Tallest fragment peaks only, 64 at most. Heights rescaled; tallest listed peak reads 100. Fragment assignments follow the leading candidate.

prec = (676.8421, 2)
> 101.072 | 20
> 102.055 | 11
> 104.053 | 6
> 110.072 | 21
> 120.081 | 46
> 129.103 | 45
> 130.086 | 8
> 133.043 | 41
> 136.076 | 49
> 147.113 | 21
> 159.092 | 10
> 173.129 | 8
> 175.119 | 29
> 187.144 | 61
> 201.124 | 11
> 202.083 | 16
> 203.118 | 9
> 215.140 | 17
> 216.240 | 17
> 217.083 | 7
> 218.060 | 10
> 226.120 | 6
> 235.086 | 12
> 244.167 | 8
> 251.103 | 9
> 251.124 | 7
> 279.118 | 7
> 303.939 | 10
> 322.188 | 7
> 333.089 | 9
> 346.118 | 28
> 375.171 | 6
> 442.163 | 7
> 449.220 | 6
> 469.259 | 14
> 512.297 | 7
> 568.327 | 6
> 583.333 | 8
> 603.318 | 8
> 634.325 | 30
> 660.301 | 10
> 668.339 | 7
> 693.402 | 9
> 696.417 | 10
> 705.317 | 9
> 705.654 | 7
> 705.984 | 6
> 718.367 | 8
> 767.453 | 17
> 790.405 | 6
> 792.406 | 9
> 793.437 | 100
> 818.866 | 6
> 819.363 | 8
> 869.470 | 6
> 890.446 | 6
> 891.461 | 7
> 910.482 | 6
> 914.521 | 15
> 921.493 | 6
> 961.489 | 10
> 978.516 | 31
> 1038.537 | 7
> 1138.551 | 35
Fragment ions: 175.119: y1+, 322.188: y2+, 469.259: y3+, 568.327: y4+, 793.437: y6+, 921.493: y7+, 978.516: y8+, 1138.551: y9+, 215.140: b2+, 375.171: b3+, 961.489: y8-NH3+, 187.144: a2+, 346.118: internal-C(+57.02)GQ, 101.072: Imm-Q, 120.081: Imm-F, 133.043: Imm-C(cam)
Likeliest peptide: TLC(+57.02)GQPQVFFR
Probability correct: 99%
Theoretical neutral mass: 1351.6707 Da
Mass error: -0.8 ppm
Explained intensity: 46%
Backbone bonds with an ion: 8 of 10
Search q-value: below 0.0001
Protein: Single-strand selective monofunctional uracil DNA glycosylase (Smug1, Q6P5C5)
Protein positions: 149-159
Neutral mass: 1351.670 Da

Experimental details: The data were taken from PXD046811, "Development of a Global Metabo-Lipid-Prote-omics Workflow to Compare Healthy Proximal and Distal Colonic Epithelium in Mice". This one is from Mus musculus. Sample details: genotype: wild type; health: healthy. Protease used: trypsin. Peptides were fragmented with HCD and the spectra were recorded on Q Exactive HF-X.